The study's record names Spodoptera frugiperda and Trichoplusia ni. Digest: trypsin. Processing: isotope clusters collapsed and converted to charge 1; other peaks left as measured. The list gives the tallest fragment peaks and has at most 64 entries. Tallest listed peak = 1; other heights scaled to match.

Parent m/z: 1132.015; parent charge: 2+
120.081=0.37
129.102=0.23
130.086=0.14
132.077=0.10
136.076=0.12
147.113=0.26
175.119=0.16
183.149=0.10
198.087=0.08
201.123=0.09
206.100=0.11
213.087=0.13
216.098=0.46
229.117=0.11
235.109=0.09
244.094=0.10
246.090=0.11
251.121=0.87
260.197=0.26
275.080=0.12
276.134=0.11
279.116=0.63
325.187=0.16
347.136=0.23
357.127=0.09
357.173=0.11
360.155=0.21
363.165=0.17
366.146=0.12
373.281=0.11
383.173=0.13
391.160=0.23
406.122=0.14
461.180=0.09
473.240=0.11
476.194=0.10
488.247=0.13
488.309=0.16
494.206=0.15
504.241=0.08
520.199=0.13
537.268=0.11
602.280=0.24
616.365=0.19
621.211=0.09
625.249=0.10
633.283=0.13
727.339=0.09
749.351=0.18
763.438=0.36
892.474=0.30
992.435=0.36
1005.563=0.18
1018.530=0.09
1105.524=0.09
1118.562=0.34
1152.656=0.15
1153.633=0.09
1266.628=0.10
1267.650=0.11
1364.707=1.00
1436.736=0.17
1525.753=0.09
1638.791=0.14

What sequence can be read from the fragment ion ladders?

The 2+ precursor ion, m/z 1132.015, has neutral mass 2262.015 Da.

y series, read from the C-terminus, beginning at water plus a proton (19.018):
y1 147.113: +128.095 = K
y2 260.197: +113.084 = L/I
y3 373.281: +113.084 = L/I
y4 488.309: +115.028 = D
y5 616.365: +128.056 = Q
y6 763.438: +147.073 = F
y7 892.474: +129.036 = E
y8 1005.563: +113.089 = L/I
y10 1267.650: +262.087 = a gap consistent with D + F, or M + M
y11 1364.707: +97.057 = P
y13 1638.791: +274.084 = a gap consistent with C(+57.02) + N
The whole peptide (MH+) lies 624.23 above the last y ion, matching a gap, left open

For the b series, read from the N-terminus and start from a proton (1.007):
b2 279.116: +278.109 = a gap consistent with D + Y, or F + M
b3 366.146: +87.030 = S
b4 494.206: +128.060 = Q
b5 625.249: +131.043 = M

That gives (278.109 Da)SQM(274.084 Da)P(262.087 Da)LEFQDLLK; these steps do not settle the rest. Any L could be I.

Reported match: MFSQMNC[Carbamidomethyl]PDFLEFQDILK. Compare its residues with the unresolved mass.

The gap of 278.109 is MF, calculated 278.109.
The gap of 274.084 is NC[Carbamidomethyl], calculated 274.074.
The gap of 262.087 is DF, calculated 262.095.
Whole peptide: calculated 2262.016 Da, measured 2262.015.

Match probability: 99%
Fragment matches: y1 147.113, y2 260.197, y3 373.281, y4 488.309, y5 616.365, y6 763.438, y7 892.474, y8 1005.563, y10 1267.650, y11 1364.707, y13 1638.791, b2 279.116, b3 366.146, b4 494.206, b5 625.249, y1-H2O 129.102, y1-NH3 130.086, b4-H2O 476.194, a2 251.121, internal-SQ-H2O 198.087, internal-DI-CO 201.123, internal-PD 213.087, internal-SQ 216.098, internal-DI 229.117, internal-FS 235.109, internal-QD 244.094, internal-MN 246.090, internal-NC[Carbamidomethyl] 275.080, internal-FQ 276.134, internal-SQM 347.136, internal-PDF 360.155, internal-FSQ 363.165, internal-FQD 391.160, internal-MNC[Carbamidomethyl] 406.122, internal-SQMN 461.180, internal-PDFL 473.240, internal-FLEF 537.268, internal-PDFLE 602.280, internal-PDFLEF 749.351, immonium F 120.081